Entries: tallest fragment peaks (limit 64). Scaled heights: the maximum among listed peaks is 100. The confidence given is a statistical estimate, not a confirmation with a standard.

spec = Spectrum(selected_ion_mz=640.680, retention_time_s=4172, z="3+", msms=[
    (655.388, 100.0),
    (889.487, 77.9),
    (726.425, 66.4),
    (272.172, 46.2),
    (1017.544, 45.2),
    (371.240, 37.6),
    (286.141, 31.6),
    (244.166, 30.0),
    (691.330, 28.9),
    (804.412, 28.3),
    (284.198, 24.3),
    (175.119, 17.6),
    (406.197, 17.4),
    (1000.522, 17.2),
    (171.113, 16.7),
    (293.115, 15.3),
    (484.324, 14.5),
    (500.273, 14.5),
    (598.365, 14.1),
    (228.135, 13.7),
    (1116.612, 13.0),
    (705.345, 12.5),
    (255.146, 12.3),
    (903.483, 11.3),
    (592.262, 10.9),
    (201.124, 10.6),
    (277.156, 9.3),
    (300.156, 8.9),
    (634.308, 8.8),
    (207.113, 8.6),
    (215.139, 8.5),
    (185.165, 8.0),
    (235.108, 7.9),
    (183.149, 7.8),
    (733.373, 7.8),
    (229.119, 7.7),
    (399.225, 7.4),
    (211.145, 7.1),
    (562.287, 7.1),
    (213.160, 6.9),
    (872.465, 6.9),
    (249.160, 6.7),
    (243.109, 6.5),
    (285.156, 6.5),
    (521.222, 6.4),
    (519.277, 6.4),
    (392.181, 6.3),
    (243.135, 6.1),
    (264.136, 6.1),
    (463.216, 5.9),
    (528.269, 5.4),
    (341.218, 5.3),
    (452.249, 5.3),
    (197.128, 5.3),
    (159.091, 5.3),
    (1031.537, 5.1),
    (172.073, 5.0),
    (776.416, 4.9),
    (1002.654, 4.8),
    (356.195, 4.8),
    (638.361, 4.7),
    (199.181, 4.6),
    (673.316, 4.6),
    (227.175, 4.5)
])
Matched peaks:
175.119  y1
272.172  y2
371.240  y3
484.324  y4
598.365  y5
655.388  y6
726.425  y7
889.487  y8
1017.544  y9
1116.612  y10
171.113  b2
286.141  b3
399.225  b4
562.287  b5
691.330  b6
804.412  b7
903.483  b8
1031.537  b9
255.146  y2-NH3
638.361  y6-NH3
872.465  y8-NH3
1000.522  y9-NH3
673.316  b6-H2O
776.416  a7
172.073  int. GN
185.165  int. LV-CO
197.128  int. VP
201.124  int. DL-CO
207.113  int. YA-CO
213.160  int. LV
215.139  int. EL-CO
228.135  int. VQ
229.119  int. DL
235.108  int. YA
243.109  int. AGN
243.135  int. EL
249.160  int. LY-CO
277.156  int. LY
285.156  int. GNI
293.115  int. YE
300.156  int. ADL
341.218  int. LVQ
356.195  int. AGNI
392.181  int. DLY
406.197  int. LYE
463.216  int. ADLY
519.277  int. LYEL
521.222  int. DLYE
Proposed peptides: {"VADLYELVQYAGNIVPR": 0.99}
Molecular formula: C88H138N22O26
Theoretical neutral mass: 1919.0153 Da
Stretches of unproven order: V1-A2

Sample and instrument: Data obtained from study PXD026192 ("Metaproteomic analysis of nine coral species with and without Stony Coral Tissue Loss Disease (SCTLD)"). Recorded for this sample: organism: Meandrina meandrites; material: coral nubbin (tissue with skeleton). Protease: trypsin. The peptides were measured on Orbitrap Fusion Lumos.